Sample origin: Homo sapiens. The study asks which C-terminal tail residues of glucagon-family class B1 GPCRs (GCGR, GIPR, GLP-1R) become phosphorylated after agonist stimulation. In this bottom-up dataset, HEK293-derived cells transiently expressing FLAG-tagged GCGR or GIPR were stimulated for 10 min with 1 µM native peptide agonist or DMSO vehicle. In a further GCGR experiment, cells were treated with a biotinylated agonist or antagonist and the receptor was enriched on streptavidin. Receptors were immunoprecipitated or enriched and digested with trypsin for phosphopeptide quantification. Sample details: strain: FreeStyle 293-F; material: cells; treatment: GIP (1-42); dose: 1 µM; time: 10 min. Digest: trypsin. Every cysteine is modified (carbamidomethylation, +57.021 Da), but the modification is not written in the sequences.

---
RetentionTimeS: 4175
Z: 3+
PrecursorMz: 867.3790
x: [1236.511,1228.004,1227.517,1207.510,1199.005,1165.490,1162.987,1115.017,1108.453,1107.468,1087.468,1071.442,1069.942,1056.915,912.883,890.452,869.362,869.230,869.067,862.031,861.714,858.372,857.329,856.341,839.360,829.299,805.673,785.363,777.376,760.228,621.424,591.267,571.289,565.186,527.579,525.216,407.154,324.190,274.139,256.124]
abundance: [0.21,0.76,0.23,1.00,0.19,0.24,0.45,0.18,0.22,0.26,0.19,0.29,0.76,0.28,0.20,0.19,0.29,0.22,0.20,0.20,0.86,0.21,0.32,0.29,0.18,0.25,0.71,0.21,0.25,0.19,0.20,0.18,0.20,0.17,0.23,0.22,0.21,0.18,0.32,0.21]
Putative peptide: SVSLTCMINGFYPSDISVEWEK with a potassium ion in place of a proton (+37.956 Da); the site is not settled
Probability: 0.40
Also possible: something else [0.60]
Neutral mass: 2599.115 Da
Labelled peaks: 591.27 [y4] | 777.38 [y6] | 890.45 [y7] | 1227.52 [y10] | 1056.92 [y17²⁺] | 1107.47 [y18²⁺] | 1207.51 [y20²⁺] | 274.14 [b3] | 1199.01 [y20-NH3²⁺] | 256.12 [b3-H2O] | 861.71 [prec-NH3³⁺]